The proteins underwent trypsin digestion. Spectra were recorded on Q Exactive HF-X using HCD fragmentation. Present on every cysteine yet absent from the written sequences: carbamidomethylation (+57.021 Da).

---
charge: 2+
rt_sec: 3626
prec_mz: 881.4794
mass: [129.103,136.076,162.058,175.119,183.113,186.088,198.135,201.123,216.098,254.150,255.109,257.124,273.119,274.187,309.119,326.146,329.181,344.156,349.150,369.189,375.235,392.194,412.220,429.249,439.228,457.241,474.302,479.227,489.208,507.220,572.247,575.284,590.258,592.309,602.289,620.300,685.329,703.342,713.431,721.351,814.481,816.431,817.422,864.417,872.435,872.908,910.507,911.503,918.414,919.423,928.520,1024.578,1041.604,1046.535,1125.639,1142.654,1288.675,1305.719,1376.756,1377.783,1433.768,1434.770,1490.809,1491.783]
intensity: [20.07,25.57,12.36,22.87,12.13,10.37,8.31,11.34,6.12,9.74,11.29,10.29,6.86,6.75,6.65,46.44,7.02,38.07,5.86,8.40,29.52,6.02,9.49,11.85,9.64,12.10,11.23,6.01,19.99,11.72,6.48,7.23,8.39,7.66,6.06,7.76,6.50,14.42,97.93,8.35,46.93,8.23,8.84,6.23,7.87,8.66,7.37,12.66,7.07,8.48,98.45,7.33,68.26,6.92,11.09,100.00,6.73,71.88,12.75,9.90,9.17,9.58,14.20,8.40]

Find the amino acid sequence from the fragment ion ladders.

Precursor at m/z 881.4794 and 2+, hence neutral mass 1760.944 Da.

With water plus a proton (19.018) as the starting point, the y ladder from the C-terminus reads:
y1 175.119: +156.101 = R
y2 274.187: +99.068 = V
y3 375.235: +101.048 = T
y4 474.302: +99.067 = V
y ion 713.431: +239.129 = a gap that this step does not resolve
y ion 814.481: +101.050 = T
y ion 928.520: +114.039 = N
y ion 1041.604: +113.084 = L/I
y ion 1142.654: +101.050 = T
y ion 1305.719: +163.065 = Y
y ion 1376.756: +71.037 = A
y ion 1433.768: +57.012 = G
y ion 1490.809: +57.041 = G
From the final y ion to the full peptide (MH+): 271.14 = maybe D + R; order not shown

For the b series, read from the N-terminus and start from a proton (1.007):
b2 201.123: +200.116 = maybe L/I + S, or T + V; order not shown
b ion 329.181: +128.058 = maybe Q, or A + G; order not shown
b ion 457.241: +128.060 = maybe Q, or A + G; order not shown
b ion 620.300: +163.059 = Y
b ion 721.351: +101.051 = T

From b 201.123, y 1490.809 and the neutral mass: 71.03 = A

These singly charged ions give only part of the sequence: <200.116>AGGAYTLNT<239.129>VTVR. L is written for L/I.

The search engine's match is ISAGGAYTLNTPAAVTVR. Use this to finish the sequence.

- IS: calculated 200.116, observed 200.116
- PAA: calculated 239.127, observed 239.129
Total: 1760.942 Da calculated, 1760.944 Da from the precursor.

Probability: 99%
Interpreted peaks: 136.076 imm. Y | 175.119 y1 | 183.113 b2-H2O | 186.088 int AGG | 201.123 b2 | 216.098 int NT | 254.150 b3-H2O | 257.124 int AGGA | 273.119 int SAGG | 274.187 y2 | 329.181 b4 | 349.150 int GGAY | 375.235 y3 | 429.249 a6 | 439.228 b6-H2O | 457.241 b6 | 474.302 y4 | 592.309 a7 | 602.289 b7-H2O | 620.300 b7 | 703.342 b8-H2O | 713.431 y7 | 721.351 b8 | 814.481 y8 | 816.431 b9-H2O | 910.507 y9-H2O | 911.503 y9-NH3 | 928.520 y9 | 1024.578 y10-NH3 | 1041.604 y10 | 1125.639 y11-NH3 | 1142.654 y11 | 1305.719 y12 | 1376.756 y13 | 1433.768 y14 | 1434.770 y14 isotope | 1490.809 y15